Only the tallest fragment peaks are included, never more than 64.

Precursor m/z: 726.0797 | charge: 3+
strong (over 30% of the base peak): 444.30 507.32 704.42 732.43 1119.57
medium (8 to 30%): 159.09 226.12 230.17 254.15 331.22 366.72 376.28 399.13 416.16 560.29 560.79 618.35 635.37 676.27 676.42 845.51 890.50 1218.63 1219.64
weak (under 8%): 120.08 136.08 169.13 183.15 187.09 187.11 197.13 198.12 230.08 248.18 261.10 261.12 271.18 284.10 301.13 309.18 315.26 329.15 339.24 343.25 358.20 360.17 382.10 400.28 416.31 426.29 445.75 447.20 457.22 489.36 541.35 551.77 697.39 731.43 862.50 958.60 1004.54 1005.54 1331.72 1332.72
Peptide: (+229.16)-TLPYWNDVIIPQMK(+229.16) (confidence 99%)
Modifications: a TMT 6/10/11-plex tag on the N-terminus and a TMT 6/10/11-plex tag on K14; Calculated monoisotopic mass: 2175.2168 Da; Precursor mass error: +0.2 ppm; Backbone bonds with an ion: 13 of 13; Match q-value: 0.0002; Stretches of unproven order: none
Annotation:
- 136.08: Imm-Y
- 159.09: Imm-W
- 198.12: internal PQ-CO
- 226.12: internal PQ
- 230.08: internal ND
- 230.17: whole tag
- 261.12: internal PY
- 301.13: internal WN
- 329.15: internal NDV
- 331.22: b1
- 358.20: y4-NH3(2+)
- 366.72: y4(2+)
- 376.28: y1
- 416.16: internal WND
- 416.31: a2
- 426.29: b2-H2O
- 444.30: b2
- 447.20: internal PYW
- 507.32: y2
- 541.35: b3
- 560.29: internal LPYW
- 618.35: y3-NH3
- 635.37: y3
- 676.27: internal PYWND
- 676.42: a4
- 704.42: b4
- 732.43: y4
- 845.51: y5
- 862.50: a5
- 890.50: b5
- 958.60: y6
- 1004.54: b6
- 1005.54: b6 13C
- 1119.57: b7
- 1218.63: b8
- 1219.64: b8 13C
- 1331.72: b9
- 1332.72: b9 13C

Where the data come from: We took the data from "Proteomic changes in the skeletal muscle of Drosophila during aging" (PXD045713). Sample source (organism): Drosophila melanogaster. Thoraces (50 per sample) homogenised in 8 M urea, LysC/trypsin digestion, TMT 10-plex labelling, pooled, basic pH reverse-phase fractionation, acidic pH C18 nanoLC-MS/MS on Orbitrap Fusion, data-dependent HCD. Experimental condition: run type: fraction series; strain: w1118; material: thorax (skeletal muscle), male; mixed conditions: age 1 week and 8 weeks; fraction: 12. Protease for the digest: trypsin. Instrument: Orbitrap Fusion (fragmentation by HCD).